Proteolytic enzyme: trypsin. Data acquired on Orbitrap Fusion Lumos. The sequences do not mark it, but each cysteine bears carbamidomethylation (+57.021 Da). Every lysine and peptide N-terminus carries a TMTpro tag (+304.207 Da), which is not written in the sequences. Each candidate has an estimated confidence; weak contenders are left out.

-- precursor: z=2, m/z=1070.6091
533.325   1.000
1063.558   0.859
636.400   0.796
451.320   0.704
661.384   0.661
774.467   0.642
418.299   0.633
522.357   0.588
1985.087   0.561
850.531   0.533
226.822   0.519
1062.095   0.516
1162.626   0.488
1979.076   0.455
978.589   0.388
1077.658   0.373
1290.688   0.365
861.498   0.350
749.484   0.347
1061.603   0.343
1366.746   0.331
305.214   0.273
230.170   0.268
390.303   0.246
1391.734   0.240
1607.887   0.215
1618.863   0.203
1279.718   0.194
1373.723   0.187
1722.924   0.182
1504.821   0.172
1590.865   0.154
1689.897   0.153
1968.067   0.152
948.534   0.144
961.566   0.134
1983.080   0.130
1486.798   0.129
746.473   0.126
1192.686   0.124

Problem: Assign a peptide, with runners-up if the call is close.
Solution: IDQLSSDVQTLNAK
Reliability: 99%
Other possibilities: none close

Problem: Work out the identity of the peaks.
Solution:
ion	m/z
b2	533.325
b7	1063.558
y3	636.400
y1	451.320
b3	661.384
b4	774.467
b1	418.299
y2	522.357
y5	850.531
parent-NH3²⁺	1062.095
b8	1162.626
y6	978.589
y7	1077.658
b9	1290.688
b5	861.498
y4	749.484
parent-H2O²⁺	1061.603
y10	1366.746
tag ion	305.214
a1	390.303
b10	1391.734
y12	1607.887
b12	1618.863
y9	1279.718
b10-H2O	1373.723
y13	1722.924
b11	1504.821
y12-NH3	1590.865
b13	1689.897
b6	948.534
y6-NH3	961.566
b11-H2O	1486.798
a4	746.473
y8	1192.686